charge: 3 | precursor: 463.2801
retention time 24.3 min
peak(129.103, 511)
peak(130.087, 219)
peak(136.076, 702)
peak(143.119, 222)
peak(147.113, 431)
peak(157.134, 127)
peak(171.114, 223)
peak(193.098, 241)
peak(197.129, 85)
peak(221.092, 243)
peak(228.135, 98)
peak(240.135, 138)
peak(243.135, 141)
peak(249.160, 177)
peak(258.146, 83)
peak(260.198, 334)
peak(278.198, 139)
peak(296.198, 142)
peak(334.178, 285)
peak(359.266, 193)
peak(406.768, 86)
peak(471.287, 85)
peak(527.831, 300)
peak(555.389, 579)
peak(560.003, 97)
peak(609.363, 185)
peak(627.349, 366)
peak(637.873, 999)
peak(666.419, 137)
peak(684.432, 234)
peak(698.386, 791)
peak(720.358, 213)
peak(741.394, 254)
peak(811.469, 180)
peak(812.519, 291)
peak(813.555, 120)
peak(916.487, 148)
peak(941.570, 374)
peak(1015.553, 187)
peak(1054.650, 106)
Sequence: LGYLEKEPVVLK - 99%
Modifications: none | Chemical formula: C66H110N14O18 | Calculated monoisotopic mass: 1386.8123 Da | Mass error: +4.5 ppm | Observed mass: 1386.818 Da
Peak identities:
637.87	y11^2
136.08	imm(Y)
555.39	y5
129.10	y1-18
147.11	y1
941.57	y8
260.20	y2
527.83	y9^2
334.18	b3
221.09	internal GY
193.10	internal GY-28
684.43	y6
171.11	b2
143.12	a2
130.09	y1-17
359.27	y3
609.36	y10^2
296.20	internal PVV
243.14	internal LE
278.20	y5^2
240.14	internal EK-18
666.42	y6-18
1054.65	y9
406.77	y7^2
197.13	internal PV
471.29	y8^2
258.15	internal EK

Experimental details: Material from Desulfofundulus sp. TPOSR was analysed. Sample details: strain: TPOSR (DSM 110707); genome: GCF_011393055.1; material: cells; treatment: lactate (20 mM) as electron donor; time: mid-exponential phase. Digestion was done with trypsin. Measured on Orbitrap Exploris 480 (HCD).